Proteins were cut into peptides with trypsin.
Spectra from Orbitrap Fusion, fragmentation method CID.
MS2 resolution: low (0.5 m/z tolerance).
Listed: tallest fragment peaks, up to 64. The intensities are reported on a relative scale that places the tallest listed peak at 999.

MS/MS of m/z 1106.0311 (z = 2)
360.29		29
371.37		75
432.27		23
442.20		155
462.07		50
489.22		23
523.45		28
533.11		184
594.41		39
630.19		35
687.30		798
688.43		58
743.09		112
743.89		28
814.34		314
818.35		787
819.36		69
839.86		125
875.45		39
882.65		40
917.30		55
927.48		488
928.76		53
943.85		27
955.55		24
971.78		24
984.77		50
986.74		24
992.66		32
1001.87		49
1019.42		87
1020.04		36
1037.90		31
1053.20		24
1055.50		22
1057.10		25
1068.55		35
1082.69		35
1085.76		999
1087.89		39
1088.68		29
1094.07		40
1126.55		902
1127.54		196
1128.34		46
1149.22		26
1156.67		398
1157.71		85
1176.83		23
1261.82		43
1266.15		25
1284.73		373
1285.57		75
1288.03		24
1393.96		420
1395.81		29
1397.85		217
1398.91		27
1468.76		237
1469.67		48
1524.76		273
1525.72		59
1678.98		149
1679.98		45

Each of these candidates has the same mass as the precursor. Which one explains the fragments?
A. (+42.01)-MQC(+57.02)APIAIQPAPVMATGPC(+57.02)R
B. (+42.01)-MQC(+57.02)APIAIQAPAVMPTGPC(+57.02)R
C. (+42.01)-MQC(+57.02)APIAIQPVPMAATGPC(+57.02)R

Pick B, (+42.01)-MQC(+57.02)APIAIQAPAVMPTGPC(+57.02)R.

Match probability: 0.99
Annotation: 1085.76 (y10), 1126.55 (b10), 687.30 (y6), 818.35 (y7), 927.48 (b8), 1393.96 (b13), 1156.67 (y11), 1284.73 (y12), 814.34 (b7), 1524.76 (b14), 1468.76 (y14), 1397.85 (y13), 1127.54 (b10 M+1), 533.11 (b4), 1678.98 (y16), 839.86 (y16++), 743.09 (b6), 1019.42 (y19++), 1157.71 (y11 M+1), 1285.57 (y12 M+1), 819.36 (y7 M+1), 1525.72 (b14 M+1), 688.43 (y6 M+1), 917.30 (y8), 462.07 (b3), 1469.67 (y14 M+1), 1679.98 (y16 M+1), 875.45 (y17++), 1068.55 (y10-NH3), 630.19 (b5), 743.89 (b6 M+1), 1398.91 (y13 M+1), 955.55 (y18++), 432.27 (y3), 489.22 (y4), 1055.50 (b9)